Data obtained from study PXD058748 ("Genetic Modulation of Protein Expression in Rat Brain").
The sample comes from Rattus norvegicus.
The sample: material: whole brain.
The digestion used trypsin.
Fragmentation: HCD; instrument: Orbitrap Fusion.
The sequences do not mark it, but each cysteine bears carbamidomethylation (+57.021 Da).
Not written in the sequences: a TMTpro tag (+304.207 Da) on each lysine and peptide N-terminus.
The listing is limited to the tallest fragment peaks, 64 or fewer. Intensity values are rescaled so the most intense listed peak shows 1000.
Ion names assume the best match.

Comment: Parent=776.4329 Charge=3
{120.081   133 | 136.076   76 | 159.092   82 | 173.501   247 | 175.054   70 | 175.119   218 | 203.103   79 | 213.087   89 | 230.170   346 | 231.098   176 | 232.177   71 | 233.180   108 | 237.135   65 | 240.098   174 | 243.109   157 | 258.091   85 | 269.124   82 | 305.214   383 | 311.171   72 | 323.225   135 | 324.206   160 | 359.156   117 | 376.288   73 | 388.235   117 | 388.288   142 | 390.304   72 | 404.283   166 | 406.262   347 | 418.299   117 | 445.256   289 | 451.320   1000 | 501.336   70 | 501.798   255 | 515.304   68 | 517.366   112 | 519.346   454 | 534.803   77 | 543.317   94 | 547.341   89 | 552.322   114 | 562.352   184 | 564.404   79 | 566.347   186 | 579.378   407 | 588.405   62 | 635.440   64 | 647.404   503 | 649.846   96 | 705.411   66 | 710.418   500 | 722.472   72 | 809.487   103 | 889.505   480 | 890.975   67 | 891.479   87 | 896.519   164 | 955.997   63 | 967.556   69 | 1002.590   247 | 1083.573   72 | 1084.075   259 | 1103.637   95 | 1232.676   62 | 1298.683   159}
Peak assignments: int(TE-28) at 203.103, int(TE-18) at 213.087, int(TE) at 231.098, int(QN) at 243.109, tag ion at 305.214, int(TEQ) at 359.156, b1 at 406.262, y1 at 451.320, b2-18 at 501.336, b2 at 519.346, y2-17 at 562.352, y2 at 579.378, b3 at 647.404, y3 at 710.418, y4 at 809.487, b5 at 889.505, y5 at 896.519, y6 at 967.556, b6 at 1002.590, b7 at 1103.637, b8 at 1232.676
Rank 1: TIQQNITEQASVMQK
P(correct): 99%
Mods: only the fixed ones
Chemical formula: C87[13C]14H173N23[15N]4O32S
Mass error: -1.8 ppm
From protein: Deubiquitinating protein VCPIP1 (Vcpip1, Q8CF97)
Residues: 714-728
Taxon: Rattus norvegicus
Order not shown by the fragments: Q4-N5